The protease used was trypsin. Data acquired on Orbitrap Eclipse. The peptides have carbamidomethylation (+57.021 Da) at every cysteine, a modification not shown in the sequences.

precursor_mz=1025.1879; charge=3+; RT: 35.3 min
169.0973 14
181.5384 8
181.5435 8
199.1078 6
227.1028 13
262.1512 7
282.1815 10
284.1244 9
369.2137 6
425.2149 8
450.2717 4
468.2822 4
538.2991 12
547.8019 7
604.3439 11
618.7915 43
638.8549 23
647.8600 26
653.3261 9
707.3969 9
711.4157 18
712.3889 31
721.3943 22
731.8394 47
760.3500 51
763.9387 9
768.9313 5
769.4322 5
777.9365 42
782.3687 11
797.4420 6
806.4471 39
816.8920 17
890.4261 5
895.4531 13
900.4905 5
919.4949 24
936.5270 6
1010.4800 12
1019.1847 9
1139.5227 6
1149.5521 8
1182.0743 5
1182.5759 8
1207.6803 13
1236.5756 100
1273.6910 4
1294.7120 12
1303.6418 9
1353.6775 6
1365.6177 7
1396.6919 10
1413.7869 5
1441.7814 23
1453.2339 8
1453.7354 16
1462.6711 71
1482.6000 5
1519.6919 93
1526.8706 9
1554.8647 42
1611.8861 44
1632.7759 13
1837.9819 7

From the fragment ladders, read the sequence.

With m/z 1025.1879 and charge 3+, the precursor has a neutral mass of 3072.542 Da.

y-ion ladder, read starting at the C-terminus, from H2O plus a proton (19.018):
y2 262.1512: +243.1334 = a gap that may be D + K, or R + S (this step gives no order)
y3 425.2149: +163.0637 = Y
y4 538.2991: +113.0842 = L/I
y5 653.3261: +115.0270 = D
y6 782.3687: +129.0426 = E
y7 895.4531: +113.0844 = L/I
y8 1010.4800: +115.0269 = D
y9 1139.5227: +129.0427 = E
y10 1236.5756: +97.0529 = P
y11 1365.6177: +129.0421 = E
y12 1462.6711: +97.0534 = P
y13 1519.6919: +57.0208 = G
y14 1632.7759: +113.0840 = L/I
From the last y ion to the whole peptide (MH+): 1440.77 = an unresolved gap

We read the b series from the N-terminus, starting from a proton (1.007):
b2 169.0973: +168.0900 = a gap that may be A + P (this step gives no order)
b3 282.1815: +113.0842 = L/I
b4 369.2137: +87.0322 = S
b5 468.2822: +99.0685 = V
b7 711.4157: +243.1335 = a gap that may be D + K, or R + S (this step gives no order)
b9 936.5270: +225.1113 = a gap that may be P + Q (this step gives no order)
b? 1207.6803: +271.1533 = an unresolved gap
b? 1294.7120: +87.0317 = S
b? 1441.7814: +147.0694 = F
b? 1554.8647: +113.0833 = L/I
b? 1611.8861: +57.0214 = G
b? 1837.9819: +226.0958 = a gap that may be E + P (this step gives no order)

Together the steps give [168.0900]LSV[243.1335][225.1113][271.1533]SFLGPEPEDLEDLY[243.1334], with each open stretch written as its mass. I and L are not distinguished.

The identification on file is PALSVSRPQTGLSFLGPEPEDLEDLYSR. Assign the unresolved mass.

168.0900 Da is PA, whose residues add up to 168.090.
243.1335 Da is SR, whose residues add up to 243.133.
225.1113 Da is PQ, whose residues add up to 225.111.
271.1533 Da is TGL, whose residues add up to 271.153.
243.1334 Da is SR, whose residues add up to 243.133.
The whole peptide comes to 3072.540 Da, against 3072.542 measured.

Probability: 0.99
Assignments: 169.0973: b2, 199.1078: internal-PE-CO, 227.1028: internal-PE, 262.1512: y2, 282.1815: b3, 284.1244: internal-GPE, 369.2137: b4, 425.2149: y3, 450.2717: b5-H2O, 468.2822: b5, 538.2991: y4, 547.8019: b11++, 604.3439: b12++, 618.7915: y10++, 638.8549: b13-H2O++, 647.8600: b13++, 653.3261: y5, 711.4157: b7, 712.3889: b14-H2O++, 721.3943: b14++, 731.8394: y12++, 760.3500: y13++, 768.9313: b15-H2O++, 769.4322: b15-H2O++ M+1, 777.9365: b15++, 782.3687: y6, 797.4420: b16-H2O++, 806.4471: b16++, 816.8920: y14++, 890.4261: y15++, 895.4531: y7, 919.4949: b18++, 936.5270: b9, 1010.4800: y8, 1019.1847: p-H2O+++, 1139.5227: y9, 1182.0743: y21++, 1182.5759: y21++ M+1, 1207.6803: b12, 1236.5756: y10, 1294.7120: b13, 1303.6418: y23++, 1365.6177: y11, 1396.6919: y25++, 1413.7869: a14, 1441.7814: b14, 1453.2339: y26++, 1453.7354: y26++ M+1, 1462.6711: y12, 1519.6919: y13, 1526.8706: a15, 1554.8647: b15, 1611.8861: b16, 1632.7759: y14, 1837.9819: b18